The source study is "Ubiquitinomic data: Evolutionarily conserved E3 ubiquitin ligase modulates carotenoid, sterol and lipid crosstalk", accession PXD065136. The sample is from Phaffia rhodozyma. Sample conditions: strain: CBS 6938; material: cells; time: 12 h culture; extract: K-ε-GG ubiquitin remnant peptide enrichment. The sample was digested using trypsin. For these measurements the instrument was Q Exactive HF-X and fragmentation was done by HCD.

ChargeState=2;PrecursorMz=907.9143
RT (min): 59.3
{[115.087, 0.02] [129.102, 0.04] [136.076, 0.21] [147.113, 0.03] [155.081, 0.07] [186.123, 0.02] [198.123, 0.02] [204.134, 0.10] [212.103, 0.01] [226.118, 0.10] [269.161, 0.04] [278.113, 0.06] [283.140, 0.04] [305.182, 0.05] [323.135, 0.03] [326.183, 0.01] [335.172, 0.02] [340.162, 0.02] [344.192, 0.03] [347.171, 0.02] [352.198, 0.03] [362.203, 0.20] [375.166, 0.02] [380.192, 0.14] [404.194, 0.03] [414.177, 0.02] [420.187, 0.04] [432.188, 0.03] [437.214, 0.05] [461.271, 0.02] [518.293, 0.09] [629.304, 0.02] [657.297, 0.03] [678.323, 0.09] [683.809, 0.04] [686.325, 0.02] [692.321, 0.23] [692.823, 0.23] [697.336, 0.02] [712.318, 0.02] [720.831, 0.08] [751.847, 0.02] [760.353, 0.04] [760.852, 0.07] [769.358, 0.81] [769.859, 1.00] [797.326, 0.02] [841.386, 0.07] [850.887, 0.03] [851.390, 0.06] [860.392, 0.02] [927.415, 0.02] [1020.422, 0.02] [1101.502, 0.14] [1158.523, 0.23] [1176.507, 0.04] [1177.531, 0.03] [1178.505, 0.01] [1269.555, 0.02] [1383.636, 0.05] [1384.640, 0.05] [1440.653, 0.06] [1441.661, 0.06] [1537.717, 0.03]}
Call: GGYPGPQGPYYC[Carbamidomethyl]GVGTGK [secure]
Formula: C81H115N21O25S; Monoisotopic mass: 1813.8094 Da; Error: +2.6 ppm; Explained intensity: 92%; Bond coverage: 14 of 17; Protein: Glutamine synthetase (A0A0F7SVI4); Location: 151-168; Species: Phaffia rhodozyma; Measured neutral mass: 1813.814 Da
What each peak is: 129.102 y1-H2O+; 136.076 immonium Y; 147.113 y1+; 155.081 internal PG; 186.123 y2-H2O+; 198.123 internal PQ-CO; 204.134 y2+; 226.118 internal PQ; 278.113 b3+; 283.140 internal GPQ; 305.182 y3+; 340.162 internal GPQG; 344.192 y4-H2O+; 347.171 a4+; 362.203 y4+; 375.166 b4+; 380.192 internal PGPQ; 404.194 a5+; 414.177 b5-H2O+; 432.188 b5+; 437.214 internal PGPQG; 461.271 y5+; 518.293 y6+; 629.304 a7+; 657.297 b7+; 678.323 y7+; 683.809 y13-NH3++; 692.321 y13++; 692.823 y13++ iso1; 712.318 y14-NH3++; 720.831 y14++; 760.353 y15-H2O++; 760.852 y15-NH3++; 769.358 y15++; 769.859 y15++ iso1; 841.386 y8+; 850.887 y16++; 851.390 y16++ iso1; 1101.502 y10+; 1158.523 y11+; 1269.555 y12-NH3+; 1383.636 y13+; 1384.640 y13+ iso1; 1440.653 y14+; 1441.661 y14+ iso1; 1537.717 y15+